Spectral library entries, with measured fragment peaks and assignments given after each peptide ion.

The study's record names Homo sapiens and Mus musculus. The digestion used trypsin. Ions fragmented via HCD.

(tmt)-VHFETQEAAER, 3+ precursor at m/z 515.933
110.071 <8> = imm. H
120.081 <51> = imm. F
158.092 <4> = y1-17
175.119 <22> = y1
195.076 <3>
201.087 <3> = int. EA
213.087 <3>
219.655 <18>
230.113 <5> = int. TQ
230.170 <14> = intact tag
233.652 <20> = b2^2
241.082 <2>
248.180 <4>
249.123 <5> = int. FE-28
269.124 <4>
277.118 <5> = int. FE
287.135 <4> = y2-17
293.189 <7>
301.244 <11> = a1
304.161 <4> = y2
307.186 <11> = b3^2
312.119 <3>
329.238 <37> = b1
340.162 <2>
343.166 <3> = y6-18^2
357.710 <9>
358.171 <3> = y3-17
360.155 <2>
363.657 <2>
371.708 <21> = b4^2
375.199 <10> = y3
376.275 <2>
388.239 <4>
405.266 <2>
413.226 <12> = b5-18^2
421.739 <3>
422.233 <6> = b5^2
429.210 <2> = y4-17
430.745 <2>
438.302 <11> = a2
446.236 <27> = y4
465.298 <2>
466.297 <100> = b2
477.255 <2> = b6-18^2
484.774 <3>
486.262 <3> = b6^2
488.304 <6>
550.782 <3> = b7^2
557.269 <6> = y5-18
575.278 <29> = y5
585.371 <4> = a3
613.366 <9> = b3
685.327 <2> = y6-18
686.310 <14> = y6-17
703.335 <17> = y6
714.415 <2> = a4
725.323 <2>
742.406 <8> = b4
804.382 <26> = y7
825.442 <3> = b5-18
843.455 <2> = b5
915.414 <5> = y8-18
933.424 <8> = y8
1080.489 <2> = y9
P(correct): 99%